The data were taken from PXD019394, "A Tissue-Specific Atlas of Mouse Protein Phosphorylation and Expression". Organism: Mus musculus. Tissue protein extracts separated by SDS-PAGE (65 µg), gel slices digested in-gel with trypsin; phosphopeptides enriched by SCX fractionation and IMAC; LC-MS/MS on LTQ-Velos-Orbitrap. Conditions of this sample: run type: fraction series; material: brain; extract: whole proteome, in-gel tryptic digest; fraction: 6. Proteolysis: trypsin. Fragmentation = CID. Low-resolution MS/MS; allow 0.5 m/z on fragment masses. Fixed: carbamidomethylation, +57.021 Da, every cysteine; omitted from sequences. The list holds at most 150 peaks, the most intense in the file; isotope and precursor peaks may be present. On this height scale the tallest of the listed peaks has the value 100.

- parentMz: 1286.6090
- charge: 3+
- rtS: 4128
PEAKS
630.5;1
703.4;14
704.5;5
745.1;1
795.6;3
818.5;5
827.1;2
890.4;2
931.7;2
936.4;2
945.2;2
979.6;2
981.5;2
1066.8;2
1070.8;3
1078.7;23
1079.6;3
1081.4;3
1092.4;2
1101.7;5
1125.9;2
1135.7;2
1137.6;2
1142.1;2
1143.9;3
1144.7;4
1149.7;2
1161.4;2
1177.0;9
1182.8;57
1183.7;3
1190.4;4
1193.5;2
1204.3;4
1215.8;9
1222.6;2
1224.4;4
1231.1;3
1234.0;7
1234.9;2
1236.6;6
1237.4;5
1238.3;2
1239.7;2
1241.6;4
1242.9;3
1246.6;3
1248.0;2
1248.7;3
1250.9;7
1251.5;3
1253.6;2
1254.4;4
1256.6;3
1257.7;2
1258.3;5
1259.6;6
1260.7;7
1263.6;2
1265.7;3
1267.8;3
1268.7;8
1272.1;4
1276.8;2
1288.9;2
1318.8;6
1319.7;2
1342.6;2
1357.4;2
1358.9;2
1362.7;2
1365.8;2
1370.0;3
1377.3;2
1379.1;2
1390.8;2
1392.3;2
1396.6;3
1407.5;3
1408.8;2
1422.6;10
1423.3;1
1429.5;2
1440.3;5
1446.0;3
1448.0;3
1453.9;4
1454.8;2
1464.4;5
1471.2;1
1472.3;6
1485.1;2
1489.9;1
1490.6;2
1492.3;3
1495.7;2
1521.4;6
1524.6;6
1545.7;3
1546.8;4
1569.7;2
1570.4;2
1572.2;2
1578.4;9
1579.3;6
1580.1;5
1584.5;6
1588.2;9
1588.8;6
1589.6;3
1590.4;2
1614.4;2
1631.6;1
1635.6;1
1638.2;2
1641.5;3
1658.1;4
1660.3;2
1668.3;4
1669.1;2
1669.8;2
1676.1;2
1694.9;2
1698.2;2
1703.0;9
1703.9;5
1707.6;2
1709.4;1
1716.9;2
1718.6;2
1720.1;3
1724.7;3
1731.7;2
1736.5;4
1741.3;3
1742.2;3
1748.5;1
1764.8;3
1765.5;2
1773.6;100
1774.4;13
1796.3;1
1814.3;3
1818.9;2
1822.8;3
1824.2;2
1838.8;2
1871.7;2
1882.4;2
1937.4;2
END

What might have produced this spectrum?
#1 NVVPICQPSAGVHIVMPGYYSPENM[+15.9949]GLLDPATSDGR: confident, 98%

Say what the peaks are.
703.4 [y7] | 818.5 [y8] | 1101.7 [y11] | 1588.8 [y15] | 1078.7 [y20 2+] | 1318.8 [y24 2+] | 1588.2 [y30 2+] | 1773.6 [y33 2+] | 1182.8 [y33 3+] | 1215.8 [y34 3+] | 1222.6 [b12] | 1703.0 [b16] | 1578.4 [b29 2+] | 1177.0 [y33-H2O 3+ or y33-NH3 3+] | 704.5 [y7 isotope] | 1703.9 [b16 isotope]

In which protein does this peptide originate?
Glycerol-3-phosphate dehydrogenase, mitochondrial (Gpd2, Q64521), residues 304 to 339.